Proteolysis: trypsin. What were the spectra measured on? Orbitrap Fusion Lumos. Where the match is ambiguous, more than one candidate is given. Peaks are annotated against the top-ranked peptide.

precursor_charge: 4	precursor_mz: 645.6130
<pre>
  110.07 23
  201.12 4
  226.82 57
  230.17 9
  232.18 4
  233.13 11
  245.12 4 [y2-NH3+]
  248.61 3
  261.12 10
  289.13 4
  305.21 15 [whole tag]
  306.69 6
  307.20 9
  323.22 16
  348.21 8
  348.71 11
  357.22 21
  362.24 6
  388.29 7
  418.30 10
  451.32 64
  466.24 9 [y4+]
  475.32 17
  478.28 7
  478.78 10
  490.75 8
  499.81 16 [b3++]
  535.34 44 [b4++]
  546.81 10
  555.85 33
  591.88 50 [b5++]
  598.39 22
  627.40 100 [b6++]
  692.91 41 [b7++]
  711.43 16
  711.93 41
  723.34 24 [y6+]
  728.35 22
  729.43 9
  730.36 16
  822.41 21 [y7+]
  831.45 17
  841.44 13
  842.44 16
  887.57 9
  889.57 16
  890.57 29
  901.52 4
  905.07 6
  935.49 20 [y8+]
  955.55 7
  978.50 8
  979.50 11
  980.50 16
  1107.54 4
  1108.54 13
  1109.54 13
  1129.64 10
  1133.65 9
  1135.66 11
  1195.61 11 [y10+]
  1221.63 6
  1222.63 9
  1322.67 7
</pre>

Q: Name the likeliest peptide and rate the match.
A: (+304.21)-K(+304.21)NFALAMPYLVEQGFSR
How sure: almost certain, 99%
Close rivals: none
Probable co-eluting peptide: (+304.21)-GIHTLEHLFAGFMR (3+, m/z 645.02): b2+ 475.32; y6+ 728.35; y7+ 841.44; b6+ 955.55; y8+ 978.50; y9+ 1107.54